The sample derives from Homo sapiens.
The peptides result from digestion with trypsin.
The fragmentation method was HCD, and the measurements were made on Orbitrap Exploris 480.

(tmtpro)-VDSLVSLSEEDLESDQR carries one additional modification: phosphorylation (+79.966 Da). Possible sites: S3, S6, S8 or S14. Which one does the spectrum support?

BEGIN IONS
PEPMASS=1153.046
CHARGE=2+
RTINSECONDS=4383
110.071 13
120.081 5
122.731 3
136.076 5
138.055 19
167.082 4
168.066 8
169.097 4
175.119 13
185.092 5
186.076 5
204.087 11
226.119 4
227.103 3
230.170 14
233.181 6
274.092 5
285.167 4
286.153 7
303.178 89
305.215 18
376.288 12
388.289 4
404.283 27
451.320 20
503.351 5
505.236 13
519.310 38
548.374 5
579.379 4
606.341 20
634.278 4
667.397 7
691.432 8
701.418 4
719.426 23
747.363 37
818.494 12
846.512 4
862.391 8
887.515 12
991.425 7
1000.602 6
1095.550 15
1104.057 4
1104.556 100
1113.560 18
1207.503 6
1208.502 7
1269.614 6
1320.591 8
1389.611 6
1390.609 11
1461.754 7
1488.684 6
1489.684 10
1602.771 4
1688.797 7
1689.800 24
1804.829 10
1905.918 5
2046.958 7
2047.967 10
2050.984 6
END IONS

Modification at S6 explains y10 at 1207.503 and y11 at 1320.591; modification at S8 does not. The assignment to S6 agrees with b3 at 606.341, b4 at 719.426 and b5 at 818.494, while the assignment to S3 does not. S6 accounts for y4 at 505.236, y6 at 747.363 and y11 at 1320.591, which S14 cannot do. The modified residue is S6: (tmtpro)-VDSLVS(ph)LSEEDLESDQR.

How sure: 99%
Fragment assignments: y1 +R (175.119) | y2 +Q (303.178) | y4 +SD (505.236) | y5 +E (634.278) | y6 +L (747.363) | y7 +D (862.391) | y8 +E (991.425) | y10 +SE (1207.503) | y11 +L (1320.591) | b1 +(tmtpro)-V (404.283) | b2 +D (519.310) | b3 +S (606.341) | b4 +L (719.426) | b5 +V (818.494) | y2-H2O (285.167) | y2-NH3 (286.153) | y12-H3PO4 (1389.611) | y13-H3PO4 (1488.684) | y15-H3PO4 (1688.797) | b4-H2O (701.418) | b6-H3PO4 (887.515) | b7-H3PO4 (1000.602) | a1 (376.288) | a4 (691.432) | prec-H3PO4++ (1104.057) | tag ion (305.215) | y10 13C (1208.502) | y12-H3PO4 13C (1390.609) | y13-H3PO4 13C (1489.684)